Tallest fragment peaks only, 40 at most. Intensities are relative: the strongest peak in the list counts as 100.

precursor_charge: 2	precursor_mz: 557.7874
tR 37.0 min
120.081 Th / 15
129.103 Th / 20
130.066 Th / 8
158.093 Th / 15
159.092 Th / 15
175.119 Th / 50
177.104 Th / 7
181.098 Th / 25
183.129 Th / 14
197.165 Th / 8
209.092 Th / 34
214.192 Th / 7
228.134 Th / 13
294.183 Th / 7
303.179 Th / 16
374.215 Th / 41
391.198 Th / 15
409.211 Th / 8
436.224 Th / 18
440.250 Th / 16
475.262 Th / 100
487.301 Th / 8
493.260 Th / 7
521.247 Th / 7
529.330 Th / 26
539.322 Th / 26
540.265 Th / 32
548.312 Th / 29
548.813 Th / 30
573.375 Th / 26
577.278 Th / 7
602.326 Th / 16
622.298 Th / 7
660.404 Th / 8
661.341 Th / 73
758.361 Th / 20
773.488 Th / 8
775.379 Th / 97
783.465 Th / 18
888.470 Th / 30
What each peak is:
ion	m/z
y1 +R	175.12
y2 +Q	303.18
y3 +A	374.22
y4 +T	475.26
y5 +W	661.34
y6 +N	775.38
y7 +I	888.47
y8²⁺ +P	493.26
y1-NH3	158.09
y6-NH3	758.36
b2-H2O	209.09
b4-H2O	436.22
b5-H2O	622.30
internal IN	228.13
Imm-W	159.09
Match: EPINWTAQR 0.99
Modifications: none
Molecular formula: C49H75N15O15
Calculated monoisotopic mass: 1113.5567 Da
Precursor mass error: +3.2 ppm
Matched intensity: 58%
Cleavages seen: 8 of 8
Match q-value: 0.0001
Taxon: Brucella abortus

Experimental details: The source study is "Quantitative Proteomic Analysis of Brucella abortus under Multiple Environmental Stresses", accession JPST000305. In terms of species, the sample is from Brucella abortus. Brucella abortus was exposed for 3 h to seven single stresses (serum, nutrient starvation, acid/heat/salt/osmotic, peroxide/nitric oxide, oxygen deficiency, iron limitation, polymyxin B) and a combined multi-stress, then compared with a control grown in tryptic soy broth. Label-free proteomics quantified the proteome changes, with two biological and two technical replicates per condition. Conditions of this sample: strain: 104-M; material: cells. Proteins were subjected to digestion with trypsin. The instrument in this experiment was Q Exactive.